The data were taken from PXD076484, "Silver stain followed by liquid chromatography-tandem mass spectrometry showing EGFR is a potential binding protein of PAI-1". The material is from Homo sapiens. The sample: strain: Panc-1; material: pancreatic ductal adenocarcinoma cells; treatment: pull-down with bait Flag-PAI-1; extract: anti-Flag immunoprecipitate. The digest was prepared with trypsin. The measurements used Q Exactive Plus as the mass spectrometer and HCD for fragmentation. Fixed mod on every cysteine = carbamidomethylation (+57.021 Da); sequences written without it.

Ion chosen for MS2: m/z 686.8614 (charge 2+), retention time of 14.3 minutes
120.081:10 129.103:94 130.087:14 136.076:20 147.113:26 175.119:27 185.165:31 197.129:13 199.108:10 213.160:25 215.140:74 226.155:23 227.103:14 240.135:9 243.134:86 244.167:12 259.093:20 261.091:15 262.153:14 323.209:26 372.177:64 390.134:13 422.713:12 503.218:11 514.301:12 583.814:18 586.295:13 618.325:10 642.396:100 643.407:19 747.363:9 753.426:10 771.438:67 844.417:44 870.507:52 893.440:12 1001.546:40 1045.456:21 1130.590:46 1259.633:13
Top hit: IEEMVEPLREK
Conf.: 99%
Lower-ranked matches: n/a
PTMs: none | Elemental formula: C59H101N15O20S | Calculated monoisotopic mass: 1371.7068 Da | Error: +1.1 ppm | Share of listed intensity explained: 67% | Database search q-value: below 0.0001 | Measured neutral mass: 1371.708 Da | Stretches of unproven order: P7-E10
What each peak is:
120.081 10 n/a
129.103 94 y1-18
130.087 14 y1-17
136.076 20 n/a
147.113 26 y1
175.119 27 n/a
185.165 31 n/a
197.129 13 n/a
199.108 10 int(EP-28)
213.160 25 n/a
215.140 74 a2
226.155 23 n/a
227.103 14 int(EP)
240.135 9 n/a
243.134 86 b2
244.167 12 n/a
259.093 20 int(EE)
261.091 15 int(EM)
262.153 14 n/a
323.209 26 n/a
372.177 64 b3
390.134 13 int(EEM)
422.713 12 n/a
503.218 11 b4
514.301 12 n/a
583.814 18 n/a
586.295 13 n/a
618.325 10 n/a
642.396 100 y5
643.407 19 n/a
747.363 9 n/a
753.426 10 y6-18
771.438 67 y6
844.417 44 n/a
870.507 52 y7
893.440 12 n/a
1001.546 40 y8
1045.456 21 n/a
1130.590 46 y9
1259.633 13 y10